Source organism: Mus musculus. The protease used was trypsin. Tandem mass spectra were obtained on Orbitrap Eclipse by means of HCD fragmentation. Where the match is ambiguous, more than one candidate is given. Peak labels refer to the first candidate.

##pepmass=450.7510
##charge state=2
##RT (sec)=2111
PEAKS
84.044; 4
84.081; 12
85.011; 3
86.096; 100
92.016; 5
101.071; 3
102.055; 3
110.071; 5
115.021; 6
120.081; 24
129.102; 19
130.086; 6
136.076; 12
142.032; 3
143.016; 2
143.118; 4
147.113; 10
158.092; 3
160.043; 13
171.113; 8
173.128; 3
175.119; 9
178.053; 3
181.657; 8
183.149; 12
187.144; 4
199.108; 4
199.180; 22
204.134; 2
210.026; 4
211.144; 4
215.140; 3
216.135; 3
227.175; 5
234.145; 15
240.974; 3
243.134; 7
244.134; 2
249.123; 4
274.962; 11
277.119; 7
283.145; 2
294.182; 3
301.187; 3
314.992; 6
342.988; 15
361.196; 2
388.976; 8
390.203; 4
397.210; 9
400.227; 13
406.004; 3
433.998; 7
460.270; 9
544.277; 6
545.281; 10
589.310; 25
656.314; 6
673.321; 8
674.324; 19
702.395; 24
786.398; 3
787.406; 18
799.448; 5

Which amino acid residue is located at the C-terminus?
R, that is, arginine.

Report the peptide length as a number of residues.
Residue count: 7.

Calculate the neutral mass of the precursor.
Mass (neutral) 899.487 Da, computed as (m/z − 1.00728) × 2.

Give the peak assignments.
175.119 = y1 +R, 361.196 = y2 +W, 460.270 = y3 +V, 589.310 = y4 +E, 702.395 = y5 +I, 799.448 = y6 +P, 400.227 = y6²⁺, 199.108 = b2 +TP, 158.092 = y1-NH3, 294.182 = b3-H2O, 171.113 = a2, 84.044 = Imm-E-H2O, 86.096 = Imm-L/I, 102.055 = Imm-E

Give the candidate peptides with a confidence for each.
TPIEVWR, probability 0.99

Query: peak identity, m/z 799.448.
The peak at m/z 799.448 is assigned to y6, which represents the last 6 residues (PIEVWR), charge 1+.